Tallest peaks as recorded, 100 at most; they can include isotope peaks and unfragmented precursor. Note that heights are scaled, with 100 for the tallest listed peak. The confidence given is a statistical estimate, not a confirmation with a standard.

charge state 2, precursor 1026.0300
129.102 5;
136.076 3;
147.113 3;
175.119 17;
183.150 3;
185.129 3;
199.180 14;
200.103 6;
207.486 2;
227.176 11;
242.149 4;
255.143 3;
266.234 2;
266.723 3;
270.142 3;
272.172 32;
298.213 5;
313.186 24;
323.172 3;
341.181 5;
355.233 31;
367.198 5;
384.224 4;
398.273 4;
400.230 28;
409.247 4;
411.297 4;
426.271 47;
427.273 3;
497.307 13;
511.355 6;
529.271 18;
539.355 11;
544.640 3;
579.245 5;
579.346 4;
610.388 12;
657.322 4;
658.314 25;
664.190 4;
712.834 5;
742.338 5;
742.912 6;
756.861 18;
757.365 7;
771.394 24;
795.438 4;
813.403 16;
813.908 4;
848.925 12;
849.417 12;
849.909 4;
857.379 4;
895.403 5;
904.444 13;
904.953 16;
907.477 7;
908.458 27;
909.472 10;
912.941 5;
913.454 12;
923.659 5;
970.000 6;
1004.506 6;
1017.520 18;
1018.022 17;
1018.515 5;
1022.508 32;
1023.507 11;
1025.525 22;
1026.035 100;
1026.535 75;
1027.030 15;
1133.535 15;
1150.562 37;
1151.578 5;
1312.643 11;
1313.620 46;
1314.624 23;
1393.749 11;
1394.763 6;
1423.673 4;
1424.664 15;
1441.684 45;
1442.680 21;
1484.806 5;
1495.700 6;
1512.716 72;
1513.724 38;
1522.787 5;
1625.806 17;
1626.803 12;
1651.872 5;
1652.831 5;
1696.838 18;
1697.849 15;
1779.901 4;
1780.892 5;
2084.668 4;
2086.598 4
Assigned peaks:
- y1, 175.119
- y2, 272.172
- y3, 400.230
- y4, 529.271
- y5, 658.314
- y6, 771.394
- y7, 908.458
- y8, 1022.508
- y9, 1150.562
- y10, 1313.620
- y10++, 657.322
- y11, 1441.684
- y12, 1512.716
- y12++, 756.861
- y13, 1625.806
- y13++, 813.403
- y14, 1696.838
- y14++, 848.925
- b2, 227.176
- b3, 355.233
- b4, 426.271
- b5, 539.355
- b6, 610.388
- b12, 1393.749
- b13, 1522.787
- b15, 1779.901
- y2-NH3, 255.143
- y9-NH3, 1133.535
- y11-H2O, 1423.673
- y11-NH3, 1424.664
- y11-NH3++, 712.834
- y12-NH3, 1495.700
- y15-NH3++, 904.444
- b4-NH3, 409.247
- a2, 199.180
- a4, 398.273
- parent-NH3++, 1017.520
- parent++, 1026.035
- internal AL, 185.129
- internal QA, 200.103
- internal LQ, 242.149
- internal LQA, 313.186
- internal QALA, 384.224
- Imm-Y, 136.076
- b4 isotope, 427.273
- y12++ isotope, 757.365
- y13++ isotope, 813.908
- y15-NH3++ isotope, 904.953
- parent-NH3++ isotope, 1018.022
- parent-NH3++ 2nd isotope, 1018.515
- y8 isotope, 1023.507
- parent++ isotope, 1026.535
- parent++ 2nd isotope, 1027.030
- y10 isotope, 1314.624
- b12 isotope, 1394.763
- y11 isotope, 1442.680
- y12 isotope, 1513.724
- y13 isotope, 1626.803
- y14 isotope, 1697.849
- b15 isotope, 1780.892
Call: LLQALAQYQNHLQ[+0.9840]EQPR
ID confidence: high, 99%
Mods: deamidation on Q13
Elemental formula: C90H143N27O28
Precursor mass error: -6.9 ppm
Explained intensity: 83%
Backbone bonds with an ion: 15 of 16
Protein match: Myb-binding protein 1A (MYBBP1A, Q9BQG0)
Residues: 162-178

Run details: Source organism: Homo sapiens. The sample: run type: fraction series; strain: HEK293; material: cells; dose: 250 µg peptide; fraction: 06. Digestion protease: trypsin. For these spectra the fragmentation method was HCD.